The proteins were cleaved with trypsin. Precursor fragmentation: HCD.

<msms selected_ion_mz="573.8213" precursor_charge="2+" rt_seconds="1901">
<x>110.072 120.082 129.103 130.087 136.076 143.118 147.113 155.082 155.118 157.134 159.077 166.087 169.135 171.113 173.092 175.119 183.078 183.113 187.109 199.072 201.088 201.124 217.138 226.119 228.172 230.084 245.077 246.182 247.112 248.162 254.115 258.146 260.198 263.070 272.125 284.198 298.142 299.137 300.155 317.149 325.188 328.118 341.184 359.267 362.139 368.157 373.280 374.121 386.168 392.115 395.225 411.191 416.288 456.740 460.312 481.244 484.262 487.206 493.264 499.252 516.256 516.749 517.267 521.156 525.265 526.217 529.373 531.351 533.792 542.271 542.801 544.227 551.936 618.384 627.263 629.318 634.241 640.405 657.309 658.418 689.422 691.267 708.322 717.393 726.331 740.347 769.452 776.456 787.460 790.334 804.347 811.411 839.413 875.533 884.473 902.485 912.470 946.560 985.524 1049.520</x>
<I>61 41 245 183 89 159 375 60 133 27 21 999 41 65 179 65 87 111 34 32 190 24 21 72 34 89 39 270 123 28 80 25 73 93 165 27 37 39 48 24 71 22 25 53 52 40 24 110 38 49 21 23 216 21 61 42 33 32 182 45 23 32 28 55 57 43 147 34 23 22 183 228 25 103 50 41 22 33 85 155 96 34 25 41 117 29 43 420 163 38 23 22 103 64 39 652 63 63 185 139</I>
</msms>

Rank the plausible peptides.
  EAAVSASASILK (firm)

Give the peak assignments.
[(776.456, "y8"), (147.113, "y1"), (129.103, "y1-H2O"), (201.088, "b2"), (130.087, "y1-NH3"), (173.092, "a2"), (272.125, "b3"), (618.384, "y6"), (689.422, "y7"), (183.078, "b2-H2O"), (254.115, "b3-H2O"), (260.198, "y2"), (946.560, "y10"), (460.312, "y4"), (531.351, "y5"), (258.146, "AVS internal"), (373.280, "y3"), (317.149, "SASA internal")]
Further peaks fit a co-eluting peptide: VM[+15.9949]DEELGIVK (2+), giving y2 246.182, b2 247.112, y3 359.267, b3 362.139, y4 416.288, y5 529.373, y6 658.418, y7 787.460, b7 790.334, y8 902.485, y9 1049.520